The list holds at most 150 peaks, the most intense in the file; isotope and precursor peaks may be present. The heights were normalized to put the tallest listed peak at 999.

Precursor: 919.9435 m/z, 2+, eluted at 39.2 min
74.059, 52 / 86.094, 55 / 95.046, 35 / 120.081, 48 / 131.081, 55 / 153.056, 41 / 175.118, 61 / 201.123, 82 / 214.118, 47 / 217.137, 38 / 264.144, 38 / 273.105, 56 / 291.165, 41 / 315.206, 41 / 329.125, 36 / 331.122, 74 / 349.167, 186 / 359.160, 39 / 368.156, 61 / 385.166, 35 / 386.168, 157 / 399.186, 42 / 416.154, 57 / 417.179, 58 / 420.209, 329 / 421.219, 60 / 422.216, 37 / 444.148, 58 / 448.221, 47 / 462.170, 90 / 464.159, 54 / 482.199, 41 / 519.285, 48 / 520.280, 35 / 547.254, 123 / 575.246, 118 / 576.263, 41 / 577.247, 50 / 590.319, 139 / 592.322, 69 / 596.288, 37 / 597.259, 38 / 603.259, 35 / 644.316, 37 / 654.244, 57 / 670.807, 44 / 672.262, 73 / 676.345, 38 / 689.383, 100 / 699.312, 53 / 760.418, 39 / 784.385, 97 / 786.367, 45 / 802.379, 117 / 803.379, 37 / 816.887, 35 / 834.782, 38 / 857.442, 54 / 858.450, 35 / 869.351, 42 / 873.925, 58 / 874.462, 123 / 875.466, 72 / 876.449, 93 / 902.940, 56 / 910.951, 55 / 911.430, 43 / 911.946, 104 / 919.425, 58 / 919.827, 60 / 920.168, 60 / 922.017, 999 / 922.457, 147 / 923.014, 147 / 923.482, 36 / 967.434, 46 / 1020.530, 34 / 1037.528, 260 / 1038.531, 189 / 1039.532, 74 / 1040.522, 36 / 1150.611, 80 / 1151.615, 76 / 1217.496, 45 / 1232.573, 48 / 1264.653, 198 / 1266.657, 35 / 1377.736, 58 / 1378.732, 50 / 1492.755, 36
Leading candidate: SADGMLNLYNAVAVASDK
Estimated probability: 99%
Alternative assignments: -
Theoretical neutral mass: 1837.8880 Da | Matched intensity: 45% | Bonds covered: 13 of 17 | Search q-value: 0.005 | Species: Pseudomonas putida | Termini: one end was not made by the enzyme
Peaks accounted for: 420.209 (y4), 1037.528 (y10), 1264.653 (y12), 1038.531 (y10 13C), 349.167 (y3), 590.319 (y6), 874.462 (y9), 547.254 (a6), 575.246 (b6), 802.379 (b8), 689.383 (y7), 876.449 (y17++), 462.170 (b5), 1150.611 (y11), 1151.615 (y11 13C), 331.122 (b4), 1039.532 (y10 13C2), 672.262 (b7-NH3), 875.466 (y9 13C), 417.179 (internal-DGML), 444.148 (b5-H2O), 1377.736 (y13), 131.081 (a2), 910.951 (precursor-H2O++), 86.094 (imm L/I), 857.442 (y9-NH3), 1378.732 (y13 13C), 519.285 (y5), 1232.573 (b12-NH3), 448.221 (internal-YNAV), 911.430 (precursor-NH3++), 760.418 (y8), 803.379 (b8 13C), 858.450 (y9-NH3 13C)

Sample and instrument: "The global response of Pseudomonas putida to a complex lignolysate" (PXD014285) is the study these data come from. The sample is from Pseudomonas putida KT2440. Cell pellet proteins extracted, quantified by BioRad DC assay, reduced, alkylated, trypsin digested; 20 ug peptides analysed on Agilent 1290 UHPLC coupled to 6550 iFunnel Q-TOF. Sample conditions: strain: KT2440; material: cell pellet; time: 10 hours. The proteins had been digested by trypsin. Measurements were performed with 6550 iFunnel Q-TOF LC/MS as the instrument.